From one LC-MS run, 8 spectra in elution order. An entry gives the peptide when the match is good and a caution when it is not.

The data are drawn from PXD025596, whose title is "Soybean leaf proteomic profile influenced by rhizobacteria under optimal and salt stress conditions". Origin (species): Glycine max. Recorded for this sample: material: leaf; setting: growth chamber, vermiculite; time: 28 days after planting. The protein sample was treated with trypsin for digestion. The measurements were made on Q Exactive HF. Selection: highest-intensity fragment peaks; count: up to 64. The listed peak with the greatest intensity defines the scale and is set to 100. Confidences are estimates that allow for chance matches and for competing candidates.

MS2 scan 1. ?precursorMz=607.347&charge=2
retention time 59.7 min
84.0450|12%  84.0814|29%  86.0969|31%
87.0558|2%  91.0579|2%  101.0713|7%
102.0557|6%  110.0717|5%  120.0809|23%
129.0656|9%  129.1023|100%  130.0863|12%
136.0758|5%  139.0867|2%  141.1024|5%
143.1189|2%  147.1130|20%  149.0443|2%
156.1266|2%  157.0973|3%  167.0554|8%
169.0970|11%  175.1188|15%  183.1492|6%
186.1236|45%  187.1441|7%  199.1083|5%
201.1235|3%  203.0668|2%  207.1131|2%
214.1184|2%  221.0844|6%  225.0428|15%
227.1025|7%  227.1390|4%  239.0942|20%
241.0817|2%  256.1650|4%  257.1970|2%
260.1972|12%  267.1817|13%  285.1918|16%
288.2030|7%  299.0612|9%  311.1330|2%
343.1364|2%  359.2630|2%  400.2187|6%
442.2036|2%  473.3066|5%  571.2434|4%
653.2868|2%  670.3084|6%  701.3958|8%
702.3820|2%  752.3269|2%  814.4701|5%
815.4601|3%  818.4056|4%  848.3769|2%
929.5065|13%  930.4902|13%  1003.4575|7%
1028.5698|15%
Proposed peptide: GKVDINNNVLK (prob. 99%)
PTMs: none; Theoretical neutral mass: 1212.6826 Da; Protein match: Glycine cleavage system P protein (LOC100819714, I1M923)
Annotated peaks:
ion	m/z
y1	147.11
y2	260.20
y3	359.26
y4	473.31
y6	701.40
y7	814.47
y8	929.51
y9	1028.57
b2	186.12
b3	285.19
b4	400.22
y1-H2O	129.10
y1-NH3	130.09
b2-NH3	169.10
b3-H2O	267.18
a3	257.20
internal-NNN	343.14
internal-NNNV	442.20
Imm-K-NH3	84.08
Imm-L/I	86.10
Imm-N	87.06

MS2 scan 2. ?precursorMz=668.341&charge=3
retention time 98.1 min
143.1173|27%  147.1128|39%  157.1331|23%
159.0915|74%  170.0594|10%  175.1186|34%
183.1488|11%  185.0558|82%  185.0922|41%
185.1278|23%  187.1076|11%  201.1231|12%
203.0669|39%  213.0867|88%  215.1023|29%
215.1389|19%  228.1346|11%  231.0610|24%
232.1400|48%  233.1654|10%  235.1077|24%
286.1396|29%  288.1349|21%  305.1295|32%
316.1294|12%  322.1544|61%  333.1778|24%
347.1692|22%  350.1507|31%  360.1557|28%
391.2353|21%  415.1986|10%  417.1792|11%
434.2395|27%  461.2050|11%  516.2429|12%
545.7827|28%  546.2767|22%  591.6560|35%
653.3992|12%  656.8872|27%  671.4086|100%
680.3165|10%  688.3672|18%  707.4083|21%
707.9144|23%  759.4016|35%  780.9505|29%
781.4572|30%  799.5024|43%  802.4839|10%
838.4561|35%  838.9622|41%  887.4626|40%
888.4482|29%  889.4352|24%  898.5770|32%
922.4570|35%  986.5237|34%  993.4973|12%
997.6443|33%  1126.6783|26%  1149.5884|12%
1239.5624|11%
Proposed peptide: DDPDFTWEVVKPLKGEK (prob. 99%)
PTMs: none; Theoretical neutral mass: 2002.0048 Da; Protein match: S-adenosylmethionine synthase (LOC100787994, I1MHR0)
Annotated peaks:
ion	m/z
y1	147.11
y3	333.18
y6	671.41
y7	799.50
y8	898.58
y9	997.64
y10	1126.68
y11++	656.89
y12++	707.41
y13++	780.95
y14++	838.46
y15+++	591.66
b2	231.06
y6-H2O	653.40
a2	203.07
internal-PDF	360.16
internal-WEV	415.20
internal-TWE	417.18
internal-PDFT	461.21
internal-TWEV	516.24
Imm-W	159.09
y12++ isotope	707.91
y13++ isotope	781.46
y14++ isotope	838.96

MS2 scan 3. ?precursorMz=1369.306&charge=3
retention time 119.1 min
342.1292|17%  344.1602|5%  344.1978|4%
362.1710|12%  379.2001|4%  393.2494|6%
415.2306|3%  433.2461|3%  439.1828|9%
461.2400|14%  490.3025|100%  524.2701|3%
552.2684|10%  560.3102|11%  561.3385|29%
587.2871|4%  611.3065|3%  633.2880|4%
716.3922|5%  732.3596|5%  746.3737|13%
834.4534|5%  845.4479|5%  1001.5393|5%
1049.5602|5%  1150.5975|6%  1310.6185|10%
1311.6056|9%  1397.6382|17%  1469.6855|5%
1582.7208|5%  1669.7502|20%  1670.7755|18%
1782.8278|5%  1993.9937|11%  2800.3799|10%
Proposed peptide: GDIPTYVVGVNEYDYSPDEPIISNASC[Carbamidomethyl]TTNC[Carbamidomethyl]LAPFVK (prob. 90%)
PTMs: carbamidomethylation on C27 and carbamidomethylation on C31; Theoretical neutral mass: 4104.8973 Da
Annotated peaks:
ion	m/z
y3	393.25
y4	490.30
y5	561.34
y7	834.45
y9	1049.56
y10	1150.60
y11	1310.62
y12	1397.64
y14	1582.72
y15	1669.75
y16	1782.83
b7	746.37
b8	845.45
b10	1001.54
internal-PDE	342.13
internal-PTY-H2O	344.16
internal-PFV	344.20
internal-PTY	362.17
internal-APFV	415.23
internal-PDEP	439.18
internal-PTYV	461.24
internal-PDEPI	552.27
internal-PTYVV	560.31

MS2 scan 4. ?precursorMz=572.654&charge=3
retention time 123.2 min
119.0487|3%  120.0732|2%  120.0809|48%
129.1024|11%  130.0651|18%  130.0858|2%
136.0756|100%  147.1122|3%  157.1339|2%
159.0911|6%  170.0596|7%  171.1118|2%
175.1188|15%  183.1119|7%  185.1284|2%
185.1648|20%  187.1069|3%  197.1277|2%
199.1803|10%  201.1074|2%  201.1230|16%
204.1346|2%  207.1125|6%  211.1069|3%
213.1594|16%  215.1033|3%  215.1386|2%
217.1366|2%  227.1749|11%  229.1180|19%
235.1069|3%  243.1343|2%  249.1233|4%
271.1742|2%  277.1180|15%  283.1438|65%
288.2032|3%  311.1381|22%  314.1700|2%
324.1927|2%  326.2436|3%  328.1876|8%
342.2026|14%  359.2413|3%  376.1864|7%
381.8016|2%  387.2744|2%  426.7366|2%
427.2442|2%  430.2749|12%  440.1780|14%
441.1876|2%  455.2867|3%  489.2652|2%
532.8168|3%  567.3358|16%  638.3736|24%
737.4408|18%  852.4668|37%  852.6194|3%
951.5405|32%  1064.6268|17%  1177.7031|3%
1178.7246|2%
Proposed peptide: YFEVILVDVAHAAIR (prob. 99%)
PTMs: none; Theoretical neutral mass: 1714.9406 Da; Protein match: Ribosomal protein L15 (LOC100305473, C6SV78)
Annotated peaks:
ion	m/z
y1	175.12
y2	288.20
y3	359.24
y4	430.27
y5	567.34
y6	638.37
y7	737.44
y8	852.47
y8++	426.74
y9	951.54
y10	1064.63
y10++	532.82
y11	1177.70
b2	311.14
b3	440.18
y2-NH3	271.17
a2	283.14
internal-AI-CO	157.13
internal-VA	171.11
internal-AI	185.13
internal-VI-CO	185.16
internal-VD-CO	187.11
internal-IL-CO	199.18
internal-EV-CO	201.12
internal-EV-H2O	211.11
internal-VI	213.16
internal-VD	215.10
internal-IL	227.17
internal-EV	229.12
internal-FE-CO	249.12
internal-FE	277.12
internal-VDV	314.17
internal-EVI-H2O	324.19
internal-VIL	326.24
internal-LVD	328.19
internal-EVI	342.20
internal-FEV	376.19
internal-EVIL	455.29
Imm-F	120.08
Imm-Y	136.08

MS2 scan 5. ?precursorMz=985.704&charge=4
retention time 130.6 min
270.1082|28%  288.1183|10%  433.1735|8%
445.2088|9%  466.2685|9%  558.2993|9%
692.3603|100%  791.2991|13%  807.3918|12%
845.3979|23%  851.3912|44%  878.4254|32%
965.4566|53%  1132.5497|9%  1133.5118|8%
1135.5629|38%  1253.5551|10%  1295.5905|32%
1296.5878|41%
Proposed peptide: YLGPFSGEPPSYLTGEFPGDYGWDTAGLSADPETFAK (prob. 90%)
PTMs: none; Theoretical neutral mass: 3938.7839 Da
Annotated peaks:
ion	m/z
y4	466.27
y6	692.36
y7	807.39
y8	878.43
y9	965.46
y11	1135.56
b8	851.39
b12	1295.59
internal-PGD	270.11
internal-TGE	288.12
internal-PGDY	433.17
internal-PPSY	445.21
b12 isotope	1296.59

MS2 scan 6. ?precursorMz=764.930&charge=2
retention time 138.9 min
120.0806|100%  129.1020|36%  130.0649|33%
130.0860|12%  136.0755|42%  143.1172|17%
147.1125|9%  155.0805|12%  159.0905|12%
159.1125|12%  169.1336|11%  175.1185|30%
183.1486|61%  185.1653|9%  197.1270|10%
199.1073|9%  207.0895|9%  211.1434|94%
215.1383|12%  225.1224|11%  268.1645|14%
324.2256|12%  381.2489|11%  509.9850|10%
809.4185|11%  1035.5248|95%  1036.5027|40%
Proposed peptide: GLPLLPEWLSFTR (prob. 85%)
PTMs: none; Theoretical neutral mass: 1527.8449 Da
Annotated peaks:
ion	m/z
y1	175.12
y8	1035.52
b3	268.16
b4	381.25
a2	143.12
internal-LPL	324.23
Imm-F	120.08
Imm-W	159.09

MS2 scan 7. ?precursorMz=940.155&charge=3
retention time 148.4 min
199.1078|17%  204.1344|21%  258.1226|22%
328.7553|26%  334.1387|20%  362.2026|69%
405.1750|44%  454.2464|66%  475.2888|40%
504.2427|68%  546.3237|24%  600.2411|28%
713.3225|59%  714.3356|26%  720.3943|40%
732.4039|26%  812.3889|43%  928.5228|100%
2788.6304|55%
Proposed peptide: AFADVVPSWDNIVIAYEPVWAIGTGK (prob. 90%)
PTMs: none; Theoretical neutral mass: 2817.4378 Da; Protein match: Triosephosphate isomerase, chloroplastic (LOC100798459, C6TK33)
Annotated peaks:
ion	m/z
y2	204.13
y4	362.20
y5	475.29
y6	546.32
y7	732.40
y9	928.52
b4	405.18
b5	504.24
internal-WA	258.12
internal-FAD	334.14
internal-PVWA	454.25
internal-PSWDN	600.24
internal-PSWDNI	713.32

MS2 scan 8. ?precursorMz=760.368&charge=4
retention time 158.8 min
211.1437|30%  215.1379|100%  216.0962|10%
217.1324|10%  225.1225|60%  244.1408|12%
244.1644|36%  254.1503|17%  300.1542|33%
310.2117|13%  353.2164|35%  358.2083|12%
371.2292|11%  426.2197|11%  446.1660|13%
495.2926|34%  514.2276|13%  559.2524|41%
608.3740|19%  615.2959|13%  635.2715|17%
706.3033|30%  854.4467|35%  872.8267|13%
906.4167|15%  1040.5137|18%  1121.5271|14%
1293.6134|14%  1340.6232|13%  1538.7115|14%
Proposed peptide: ELGVPIVM[Oxidation]HDYLTGGFTANTSLAHYC[Carbamidomethyl]R (prob. 60%)
Annotated peaks:
ion	m/z
y4	635.27
y5	706.30
y7	906.42
y9	1121.53
y11	1293.61
b3	300.15
b2-H2O	225.12
a2	215.14
internal-PI	211.14
internal-NT	216.10
internal-GVP	254.15
internal-VPI	310.21